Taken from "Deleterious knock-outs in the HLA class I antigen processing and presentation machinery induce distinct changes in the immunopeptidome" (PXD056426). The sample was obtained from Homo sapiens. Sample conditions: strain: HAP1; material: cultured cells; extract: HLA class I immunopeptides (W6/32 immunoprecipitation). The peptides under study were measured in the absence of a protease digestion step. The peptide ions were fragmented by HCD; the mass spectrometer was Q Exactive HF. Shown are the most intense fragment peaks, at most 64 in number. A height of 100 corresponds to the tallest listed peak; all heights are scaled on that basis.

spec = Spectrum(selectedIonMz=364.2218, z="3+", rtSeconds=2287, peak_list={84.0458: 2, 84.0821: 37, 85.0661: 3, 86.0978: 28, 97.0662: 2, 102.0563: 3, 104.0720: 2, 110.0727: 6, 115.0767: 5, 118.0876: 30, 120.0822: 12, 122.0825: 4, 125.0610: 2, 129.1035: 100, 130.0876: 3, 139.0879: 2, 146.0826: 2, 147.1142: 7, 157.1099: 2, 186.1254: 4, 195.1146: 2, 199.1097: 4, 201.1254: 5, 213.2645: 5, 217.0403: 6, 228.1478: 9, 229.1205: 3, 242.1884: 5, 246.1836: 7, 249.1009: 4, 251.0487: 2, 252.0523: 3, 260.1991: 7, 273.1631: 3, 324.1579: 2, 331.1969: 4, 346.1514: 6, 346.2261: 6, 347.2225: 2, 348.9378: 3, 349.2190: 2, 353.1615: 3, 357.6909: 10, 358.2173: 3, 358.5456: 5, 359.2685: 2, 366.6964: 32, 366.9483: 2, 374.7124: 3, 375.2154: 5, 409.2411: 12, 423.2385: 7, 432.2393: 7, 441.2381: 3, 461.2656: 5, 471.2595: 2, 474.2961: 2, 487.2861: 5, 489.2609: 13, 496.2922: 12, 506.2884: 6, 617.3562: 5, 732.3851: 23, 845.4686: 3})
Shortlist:
- RAFGGKDIKV [0.99]
Formula: C49H83N15O13 | Calculated monoisotopic mass: 1089.6295 Da | Precursor mass error: +12.9 ppm | Share of listed intensity explained: 52% | Bonds covered: 8 of 9 | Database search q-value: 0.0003 | Protein match: Cleavage and polyadenylation specificity factor subunit 2 (CPSF2, Q9P2I0) | Position in protein: 579-588 | Protein's organism: Homo sapiens | Stretches of unproven order: R1-A2
Explained peaks: 84.0821 imm. K-NH3; 86.0978 imm. L/I; 118.0876 y1; 120.0822 imm. F; 186.1254 internal GK; 201.1254 internal DI-CO; 228.1478 b2; 229.1205 internal DI; 242.1884 internal IK; 246.1836 y2; 347.2225 a3; 357.6909 b7-H2O++; 358.2173 p-H2O+++; 358.5456 p-NH3+++; 359.2685 y3; 366.6964 b7++; 375.2154 b3; 423.2385 b8++; 432.2393 b4; 461.2656 a5; 474.2961 y4; 487.2861 b9++; 489.2609 b5; 617.3562 b6; 732.3851 b7; 845.4686 b8